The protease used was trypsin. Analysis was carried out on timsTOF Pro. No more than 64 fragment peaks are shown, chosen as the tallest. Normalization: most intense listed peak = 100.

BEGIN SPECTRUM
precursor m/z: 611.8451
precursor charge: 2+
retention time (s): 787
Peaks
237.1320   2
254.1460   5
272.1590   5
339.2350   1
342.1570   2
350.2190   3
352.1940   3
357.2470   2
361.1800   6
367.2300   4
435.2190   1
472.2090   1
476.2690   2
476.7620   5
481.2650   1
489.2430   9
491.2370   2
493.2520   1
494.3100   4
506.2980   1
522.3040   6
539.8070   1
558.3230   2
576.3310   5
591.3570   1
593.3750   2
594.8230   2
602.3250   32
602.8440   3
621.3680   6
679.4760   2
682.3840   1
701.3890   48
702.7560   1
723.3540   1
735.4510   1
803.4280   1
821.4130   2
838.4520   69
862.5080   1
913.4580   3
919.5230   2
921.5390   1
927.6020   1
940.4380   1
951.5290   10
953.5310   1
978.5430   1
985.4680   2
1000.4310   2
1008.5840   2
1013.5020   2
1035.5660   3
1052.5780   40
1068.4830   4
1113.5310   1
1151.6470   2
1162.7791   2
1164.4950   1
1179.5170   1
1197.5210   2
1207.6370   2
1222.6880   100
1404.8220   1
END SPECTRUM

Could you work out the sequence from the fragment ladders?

The precursor ion at m/z 611.8451 carries charge 2+, so its neutral mass is 1221.676 Da.

y series, C-terminal residue first, counted from water plus a proton (19.018):
y(n) 361.1800: +342.1622 = tentatively R + W, order unknown
y(n) 489.2430: +128.0630 = Q
y(n) 602.3250: +113.0820 = L/I
y(n) 701.3890: +99.0640 = V
y(n) 838.4520: +137.0630 = H
y(n) 951.5290: +113.0770 = L/I
y(n) 1052.5780: +101.0490 = T
y(n) 1151.6470: +99.0690 = V
Whole peptide (MH+) minus the last y ion: 71.04 = A

Stepping through the b ions from the N-terminus, beginning from a proton (1.007):
b(n) 272.1590: +271.1517 = residues not identified by this step
b(n) 522.3040: +250.1450 = tentatively H + L/I, order unknown
b(n) 621.3680: +99.0640 = V
b(n) 862.5080: +241.1400 = tentatively L/I + Q, order unknown
b(n) 919.5230: +57.0150 = G
What remains between the final b ion and the whole peptide (MH+, less water)? 285.15 = tentatively E + R, or V + W, order unknown

From these steps alone: AVTLHVLQG<285.15>. Each L may be isoleucine.

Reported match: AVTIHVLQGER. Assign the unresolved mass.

The gap of 285.15 is ER, calculated 285.144.
The peptide's calculated mass is 1221.683 Da.

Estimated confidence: confident
Interpreted peaks: 361.1800 y3 | 489.2430 y4 | 602.3250 y5 | 701.3890 y6 | 838.4520 y7 | 951.5290 y8 | 476.2690 y8(2+) | 1052.5780 y9 | 1151.6470 y10 | 576.3310 y10(2+) | 272.1590 b3 | 522.3040 b5 | 621.3680 b6 | 862.5080 b8 | 919.5230 b9 | 472.2090 y4-17 | 821.4130 y7-17 | 1035.5660 y9-17 | 254.1460 b3-18 | 367.2300 b4-18 | 593.3750 a6 | 602.8440 precursor-18(2+) | 1222.6880 precursor | 237.1320 int HV | 350.2190 int IHV | 352.1940 int TIH